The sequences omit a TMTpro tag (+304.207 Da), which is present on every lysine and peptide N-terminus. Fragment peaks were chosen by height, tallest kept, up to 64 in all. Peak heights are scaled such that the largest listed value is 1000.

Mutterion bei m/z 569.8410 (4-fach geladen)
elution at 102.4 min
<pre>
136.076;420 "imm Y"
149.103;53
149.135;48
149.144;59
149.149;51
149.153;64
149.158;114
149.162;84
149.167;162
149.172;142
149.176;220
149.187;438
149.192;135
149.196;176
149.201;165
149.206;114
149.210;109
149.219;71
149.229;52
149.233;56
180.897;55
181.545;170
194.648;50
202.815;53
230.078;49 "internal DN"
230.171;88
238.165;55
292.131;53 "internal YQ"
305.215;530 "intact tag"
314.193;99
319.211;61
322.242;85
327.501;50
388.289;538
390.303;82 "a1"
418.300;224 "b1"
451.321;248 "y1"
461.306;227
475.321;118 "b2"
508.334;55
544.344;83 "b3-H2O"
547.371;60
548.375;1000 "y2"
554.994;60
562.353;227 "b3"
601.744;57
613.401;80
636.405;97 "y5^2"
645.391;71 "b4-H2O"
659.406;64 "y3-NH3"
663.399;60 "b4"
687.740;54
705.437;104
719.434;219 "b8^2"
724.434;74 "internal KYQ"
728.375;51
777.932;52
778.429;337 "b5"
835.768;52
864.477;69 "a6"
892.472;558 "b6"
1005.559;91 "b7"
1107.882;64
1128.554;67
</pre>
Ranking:
1. IGSTDNIKYQPK (99%)
Molecular formula: C84[13C]21H173N19[15N]6O29; Calculated mass: 2275.3358 Da; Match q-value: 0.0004; Taxon: Mus musculus; Precursor neutral mass: 2275.335 Da

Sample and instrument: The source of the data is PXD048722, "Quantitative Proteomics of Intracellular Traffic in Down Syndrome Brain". The sample under study is from Mus musculus. The proteins had been digested by trypsin. The mass spectrometer used for acquisition was Orbitrap Fusion.